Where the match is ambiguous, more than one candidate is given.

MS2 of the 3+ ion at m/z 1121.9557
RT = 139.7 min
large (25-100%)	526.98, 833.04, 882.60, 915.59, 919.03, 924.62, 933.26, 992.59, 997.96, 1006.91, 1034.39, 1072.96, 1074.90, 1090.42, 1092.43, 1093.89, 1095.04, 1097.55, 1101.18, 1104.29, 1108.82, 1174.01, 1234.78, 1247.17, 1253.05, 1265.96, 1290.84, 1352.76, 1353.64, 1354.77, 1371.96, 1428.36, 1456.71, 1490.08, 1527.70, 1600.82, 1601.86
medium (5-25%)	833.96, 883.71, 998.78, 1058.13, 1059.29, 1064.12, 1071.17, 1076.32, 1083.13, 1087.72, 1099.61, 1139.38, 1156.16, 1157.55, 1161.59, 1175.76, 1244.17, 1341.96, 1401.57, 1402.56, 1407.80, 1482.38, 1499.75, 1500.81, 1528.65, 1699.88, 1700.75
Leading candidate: [+229.1629]-GVPGSIVNVSSMVAHVTFPNLITYSSTK[+229.1629] 0.90
PTMs: a TMT 6/10/11-plex tag on the N-terminus and a TMT 6/10/11-plex tag on K28 | Theoretical neutral mass: 3362.8314 Da | Precursor mass error: +4.1 ppm | Share of listed intensity explained: 42% | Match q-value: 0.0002 | Source protein: Carbonyl reductase [NADPH] 2 (Cbr2, P08074) | Location: 126-153 | Order not shown by the fragments: G1-V2, P3-V13, P19-I22, T23-K28
Peak assignments: 833.04 is b15^2 | 882.60 is b16^2 | 915.59 is y6 | 919.03 is y14^2 | 933.26 is b17^2 | 1006.91 is b18^2 | 1352.76 is y10 | 1353.64 is y10 isotope | 1456.71 is b13 | 1490.08 is y26^2 | 1499.75 is y11 | 1500.81 is y11 isotope | 1527.70 is b14 | 1528.65 is b14 isotope | 1600.82 is y12 | 1601.86 is y12 isotope | 1699.88 is y13 | 1700.75 is y13 isotope

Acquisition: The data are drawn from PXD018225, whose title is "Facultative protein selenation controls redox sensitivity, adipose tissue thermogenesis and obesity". The sample comes from Mus musculus. Protease for the digest: trypsin. Acquired on LTQ Orbitrap Velos with CID. Fragment masses are of low resolution, good to about 0.5 m/z.